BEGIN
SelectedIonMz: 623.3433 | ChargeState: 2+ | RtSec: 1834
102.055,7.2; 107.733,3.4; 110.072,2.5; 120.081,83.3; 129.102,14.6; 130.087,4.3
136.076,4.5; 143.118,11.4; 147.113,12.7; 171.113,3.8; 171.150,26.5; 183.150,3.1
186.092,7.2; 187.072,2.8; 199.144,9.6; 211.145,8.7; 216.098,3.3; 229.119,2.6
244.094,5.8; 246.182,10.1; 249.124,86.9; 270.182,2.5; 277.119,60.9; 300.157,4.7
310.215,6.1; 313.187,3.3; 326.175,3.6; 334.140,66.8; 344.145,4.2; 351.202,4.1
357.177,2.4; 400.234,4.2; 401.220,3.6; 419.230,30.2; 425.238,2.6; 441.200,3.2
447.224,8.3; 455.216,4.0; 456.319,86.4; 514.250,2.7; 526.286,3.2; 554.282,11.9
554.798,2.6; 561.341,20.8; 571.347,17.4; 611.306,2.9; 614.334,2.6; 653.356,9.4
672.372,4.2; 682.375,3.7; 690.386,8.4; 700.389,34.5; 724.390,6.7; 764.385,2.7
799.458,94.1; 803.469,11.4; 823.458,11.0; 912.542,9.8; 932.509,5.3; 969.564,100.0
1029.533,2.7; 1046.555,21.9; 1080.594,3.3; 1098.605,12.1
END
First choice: FEGIVEDPLVK (confident, 99%)
PTMs: none
Chemical formula: C58H92N12O18
Monoisotopic mass: 1244.6653 Da
Precursor mass error: +5.4 ppm
Explained intensity: 80%
Cleavages seen: 9 of 10
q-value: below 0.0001
Protein match: Tungsten-containing formylmethanofuran dehydrogenase 2 subunit C (fwdC, P0CW43)
Organism: Methanococcus maripaludis
Precursor neutral mass: 1244.672 Da
Residues the ladder does not order: P8-L9
Peak annotations: y1 at 147.113 | y2 at 246.182 | y4 at 456.319 | y5 at 571.347 | y6 at 700.389 | y7 at 799.458 | y7²⁺ at 400.234 | y8 at 912.542 | y9 at 969.564 | y10 at 1098.605 | b2 at 277.119 | b3 at 334.140 | b4 at 447.224 | y1-H2O at 129.102 | y1-NH3 at 130.087 | y6-H2O at 682.375 | y10-H2O at 1080.594 | a2 at 249.124 | a4 at 419.230 | precursor-H2O²⁺ at 614.334 | internal GI-CO at 143.118 | internal GI at 171.113 | internal PL-CO at 183.150 | internal EG at 187.072 | internal PL at 211.145 | internal VE at 229.119 | internal GIV at 270.182 | internal EGI at 300.157 | internal PLV at 310.215 | internal VED at 344.145 | internal DPLV at 425.238 | internal VEDP at 441.200 | internal EDPL at 455.216 | immonium E at 102.055 | immonium F at 120.081

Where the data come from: The study's record names Nitratidesulfovibrio vulgaris str. Hildenborough and Methanococcus maripaludis S2. Enzyme used for proteolysis: trypsin. The measurements used Orbitrap Exploris 480 as the mass spectrometer and HCD for fragmentation.